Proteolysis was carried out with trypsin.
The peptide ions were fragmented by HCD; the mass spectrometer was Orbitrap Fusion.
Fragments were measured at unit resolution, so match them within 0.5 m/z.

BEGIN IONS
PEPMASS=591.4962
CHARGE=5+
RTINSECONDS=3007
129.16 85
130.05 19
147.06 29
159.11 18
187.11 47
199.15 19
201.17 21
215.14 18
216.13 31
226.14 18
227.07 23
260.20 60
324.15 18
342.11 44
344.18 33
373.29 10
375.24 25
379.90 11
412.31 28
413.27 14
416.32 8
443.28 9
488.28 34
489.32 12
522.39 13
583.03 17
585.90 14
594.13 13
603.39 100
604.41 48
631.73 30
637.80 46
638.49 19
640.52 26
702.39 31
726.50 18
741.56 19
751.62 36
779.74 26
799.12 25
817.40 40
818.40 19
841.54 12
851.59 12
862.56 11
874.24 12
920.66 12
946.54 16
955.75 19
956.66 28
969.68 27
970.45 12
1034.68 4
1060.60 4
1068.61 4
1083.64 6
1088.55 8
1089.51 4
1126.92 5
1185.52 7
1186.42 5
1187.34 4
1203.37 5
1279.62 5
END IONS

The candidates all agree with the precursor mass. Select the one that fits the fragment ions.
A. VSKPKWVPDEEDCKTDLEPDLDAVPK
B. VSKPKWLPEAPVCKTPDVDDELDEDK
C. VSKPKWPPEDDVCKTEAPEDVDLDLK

Best fit: C
b and y ions matched: 5 for A, 7 for B and 22 for C.

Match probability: 99%
Fragment assignments: 129.16 y1-H2O, 147.06 y1, 159.11 imm. W, 187.11 b2, 260.20 y2, 375.24 y3, 412.31 b4, 488.28 y4, 489.32 y4 iso1, 522.39 b5-H2O or y9++, 583.03 b10++, 603.39 y5, 604.41 y5 iso1, 637.80 b17+++, 640.52 b11++, 702.39 y6, 726.50 b6, 741.56 b13++, 751.62 b20+++, 817.40 y7, 818.40 y7 iso1, 920.66 b16++ or b8, 946.54 y8, 1126.92 b20++, 1279.62 b11